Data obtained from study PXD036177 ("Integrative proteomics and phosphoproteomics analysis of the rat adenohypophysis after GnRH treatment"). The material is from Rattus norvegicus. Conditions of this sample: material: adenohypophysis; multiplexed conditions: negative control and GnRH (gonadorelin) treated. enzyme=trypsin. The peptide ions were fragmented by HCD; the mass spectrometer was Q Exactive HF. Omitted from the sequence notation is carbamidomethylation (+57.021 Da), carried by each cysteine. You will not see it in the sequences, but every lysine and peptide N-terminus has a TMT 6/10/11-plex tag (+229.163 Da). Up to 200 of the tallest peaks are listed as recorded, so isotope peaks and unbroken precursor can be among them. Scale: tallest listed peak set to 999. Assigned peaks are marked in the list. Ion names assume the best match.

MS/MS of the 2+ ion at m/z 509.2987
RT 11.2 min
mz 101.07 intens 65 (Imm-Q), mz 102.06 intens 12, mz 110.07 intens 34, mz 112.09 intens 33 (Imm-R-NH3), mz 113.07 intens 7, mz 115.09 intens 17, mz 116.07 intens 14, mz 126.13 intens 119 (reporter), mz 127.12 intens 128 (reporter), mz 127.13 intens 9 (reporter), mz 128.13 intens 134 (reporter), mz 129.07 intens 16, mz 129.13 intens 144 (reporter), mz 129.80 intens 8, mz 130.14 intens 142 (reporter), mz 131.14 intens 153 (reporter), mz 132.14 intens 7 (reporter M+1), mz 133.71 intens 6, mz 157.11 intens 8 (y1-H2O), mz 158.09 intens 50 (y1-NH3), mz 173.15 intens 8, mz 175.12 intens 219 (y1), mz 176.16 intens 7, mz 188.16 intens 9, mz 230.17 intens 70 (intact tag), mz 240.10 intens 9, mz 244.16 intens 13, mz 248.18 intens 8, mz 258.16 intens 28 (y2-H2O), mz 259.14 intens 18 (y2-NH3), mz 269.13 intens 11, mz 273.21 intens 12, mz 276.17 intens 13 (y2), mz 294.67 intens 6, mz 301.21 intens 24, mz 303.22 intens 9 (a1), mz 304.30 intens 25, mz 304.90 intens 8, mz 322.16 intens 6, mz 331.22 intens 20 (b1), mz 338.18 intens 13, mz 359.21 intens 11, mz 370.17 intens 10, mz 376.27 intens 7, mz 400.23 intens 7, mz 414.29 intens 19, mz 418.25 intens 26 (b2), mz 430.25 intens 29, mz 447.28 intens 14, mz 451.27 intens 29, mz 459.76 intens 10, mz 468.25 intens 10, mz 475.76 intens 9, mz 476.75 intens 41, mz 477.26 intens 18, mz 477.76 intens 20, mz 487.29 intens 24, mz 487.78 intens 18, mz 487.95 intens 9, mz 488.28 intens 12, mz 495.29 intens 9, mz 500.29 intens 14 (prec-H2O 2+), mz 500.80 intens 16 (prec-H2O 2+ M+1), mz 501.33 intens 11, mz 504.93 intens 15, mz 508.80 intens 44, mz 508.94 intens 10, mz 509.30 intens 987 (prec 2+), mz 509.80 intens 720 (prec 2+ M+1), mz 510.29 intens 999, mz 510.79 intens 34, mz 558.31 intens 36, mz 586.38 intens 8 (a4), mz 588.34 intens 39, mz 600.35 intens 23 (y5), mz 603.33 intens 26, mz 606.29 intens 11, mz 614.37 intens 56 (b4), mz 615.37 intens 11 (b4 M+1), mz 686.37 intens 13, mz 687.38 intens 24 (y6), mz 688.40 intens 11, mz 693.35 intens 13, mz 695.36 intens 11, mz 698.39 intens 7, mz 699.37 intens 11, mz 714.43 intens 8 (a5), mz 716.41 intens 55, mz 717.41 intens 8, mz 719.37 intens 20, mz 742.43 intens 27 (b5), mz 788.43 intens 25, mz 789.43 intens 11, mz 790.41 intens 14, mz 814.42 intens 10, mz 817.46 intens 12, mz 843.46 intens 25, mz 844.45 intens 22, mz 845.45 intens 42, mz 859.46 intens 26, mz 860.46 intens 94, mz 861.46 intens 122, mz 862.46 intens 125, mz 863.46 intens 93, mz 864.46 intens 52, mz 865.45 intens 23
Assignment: TSPVQTR, 90%
Monoisotopic mass: 1016.5817 Da
Precursor error: +1.1 ppm
Explained intensity: 55%
Source protein: FAS-associated factor 1 (Faf1, Q924K2)
Position in protein: 268-274
Taxon: Rattus norvegicus
Observed mass: 1016.583 Da
Residues whose order the peaks leave open: P3-V4